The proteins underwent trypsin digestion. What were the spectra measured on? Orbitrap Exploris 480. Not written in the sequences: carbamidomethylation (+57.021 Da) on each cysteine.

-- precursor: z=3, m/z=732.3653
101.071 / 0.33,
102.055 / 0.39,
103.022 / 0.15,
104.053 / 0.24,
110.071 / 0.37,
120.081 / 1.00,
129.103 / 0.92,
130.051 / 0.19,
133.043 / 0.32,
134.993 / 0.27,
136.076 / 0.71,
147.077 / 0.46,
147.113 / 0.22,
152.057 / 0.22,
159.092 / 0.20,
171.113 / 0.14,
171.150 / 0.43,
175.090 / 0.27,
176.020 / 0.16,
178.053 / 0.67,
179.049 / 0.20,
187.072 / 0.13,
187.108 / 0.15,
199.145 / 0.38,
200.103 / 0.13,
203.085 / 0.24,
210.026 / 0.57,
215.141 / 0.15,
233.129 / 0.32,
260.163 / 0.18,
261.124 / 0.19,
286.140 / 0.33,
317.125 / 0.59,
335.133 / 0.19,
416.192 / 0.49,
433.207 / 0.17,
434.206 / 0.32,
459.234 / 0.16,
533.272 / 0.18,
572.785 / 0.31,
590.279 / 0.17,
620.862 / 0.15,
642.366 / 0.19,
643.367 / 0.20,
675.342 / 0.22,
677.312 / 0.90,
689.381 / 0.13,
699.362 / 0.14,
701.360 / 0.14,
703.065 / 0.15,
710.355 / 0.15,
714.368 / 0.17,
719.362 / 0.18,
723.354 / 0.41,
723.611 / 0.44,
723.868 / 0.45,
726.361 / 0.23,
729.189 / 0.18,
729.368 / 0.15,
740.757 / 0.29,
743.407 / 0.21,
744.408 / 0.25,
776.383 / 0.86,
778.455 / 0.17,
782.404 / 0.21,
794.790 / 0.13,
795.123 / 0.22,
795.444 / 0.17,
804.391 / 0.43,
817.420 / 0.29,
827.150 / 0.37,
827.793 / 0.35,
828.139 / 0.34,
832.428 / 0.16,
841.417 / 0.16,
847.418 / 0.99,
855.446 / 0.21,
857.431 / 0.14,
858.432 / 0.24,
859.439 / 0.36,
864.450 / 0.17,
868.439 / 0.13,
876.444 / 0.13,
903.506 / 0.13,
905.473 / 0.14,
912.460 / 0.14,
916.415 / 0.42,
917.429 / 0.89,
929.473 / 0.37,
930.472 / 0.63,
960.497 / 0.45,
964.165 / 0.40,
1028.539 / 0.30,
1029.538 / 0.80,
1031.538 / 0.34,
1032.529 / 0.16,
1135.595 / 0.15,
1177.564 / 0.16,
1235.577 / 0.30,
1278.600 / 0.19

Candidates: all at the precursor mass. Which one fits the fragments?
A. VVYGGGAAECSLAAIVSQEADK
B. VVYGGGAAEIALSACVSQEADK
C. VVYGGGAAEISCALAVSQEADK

Select C (VVYGGGAAEISCALAVSQEADK). b and y ions matched in the spectrum: 12 for A, 10 for B and 14 for C.

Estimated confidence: firm, 99%
Fragment assignments: 147.113 -> y1 | 590.279 -> y5 | 677.312 -> y6 | 776.383 -> y7 | 847.418 -> y8 | 960.497 -> y9 | 1031.538 -> y10 | 1278.600 -> y12 | 917.429 -> y19(2+) | 199.145 -> b2 | 533.272 -> b6 | 675.342 -> b8 | 804.391 -> b9 | 1235.577 -> b13 | 129.103 -> y1-18 | 171.150 -> a2 | 726.361 -> parent-18(3+) | 200.103 -> int. GAA | 335.133 -> int. YGGG | 101.071 -> imm. Q | 102.055 -> imm. E | 133.043 -> imm. C(cam) | 136.076 -> imm. Y